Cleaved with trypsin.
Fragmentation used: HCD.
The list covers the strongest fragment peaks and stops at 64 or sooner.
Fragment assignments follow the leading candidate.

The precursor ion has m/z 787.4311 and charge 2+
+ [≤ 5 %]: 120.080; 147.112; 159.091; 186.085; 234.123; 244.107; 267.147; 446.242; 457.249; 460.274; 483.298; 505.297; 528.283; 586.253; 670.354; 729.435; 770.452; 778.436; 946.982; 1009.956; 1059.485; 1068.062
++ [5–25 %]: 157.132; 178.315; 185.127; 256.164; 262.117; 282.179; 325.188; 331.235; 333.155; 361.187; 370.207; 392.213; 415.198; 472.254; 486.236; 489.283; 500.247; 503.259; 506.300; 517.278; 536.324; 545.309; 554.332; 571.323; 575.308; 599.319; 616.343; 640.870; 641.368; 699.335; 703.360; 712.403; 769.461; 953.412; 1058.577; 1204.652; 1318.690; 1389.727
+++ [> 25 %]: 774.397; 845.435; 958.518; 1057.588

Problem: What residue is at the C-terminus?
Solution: Lysine (K)

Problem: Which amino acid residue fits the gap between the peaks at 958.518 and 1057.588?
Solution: It works out to 99.070, which fits valine (V) (residue mass 99.068).

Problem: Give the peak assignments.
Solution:
* 147.11 = y1 +K
* 331.24 = y3 +AL
* 460.27 = y4 +E
* 575.31 = y5 +D
* 703.36 = y6 +Q
* 774.40 = y7 +A
* 845.44 = y8 +A
* 958.52 = y9 +L
* 1057.59 = y10 +V
* 1204.65 = y11 +F
* 1318.69 = y12 +N
* 1389.73 = y13 +A
* 185.13 = b2 +AL
* 256.16 = b3 +A
* 370.21 = b4 +N
* 517.28 = b5 +F
* 616.34 = b6 +V
* 729.44 = b7 +L
* 500.25 = b5-NH3
* 599.32 = b6-NH3
* 712.40 = b7-NH3
* 157.13 = a2
* 489.28 = a5
* 778.44 = prec-H2O++
* 186.09 = internal-AN
* 234.12 = internal-NF-CO
* 262.12 = internal-NF
* 333.16 = internal-ANF
* 361.19 = internal-NFV
* 446.24 = internal-LANF
* 120.08 = immonium F

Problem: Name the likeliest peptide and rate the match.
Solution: ALANFVLAAQDEALK
Conf.: 99%

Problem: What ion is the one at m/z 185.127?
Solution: Assignment for m/z 185.127: b2, i.e. the first 2 residues (AL), charge 1+.

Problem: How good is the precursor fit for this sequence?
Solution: Referenced to the computed m/z of 787.4329, the error is -2.2 ppm.

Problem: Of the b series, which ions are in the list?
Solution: b2, b3, b4, b5, b6 and b7.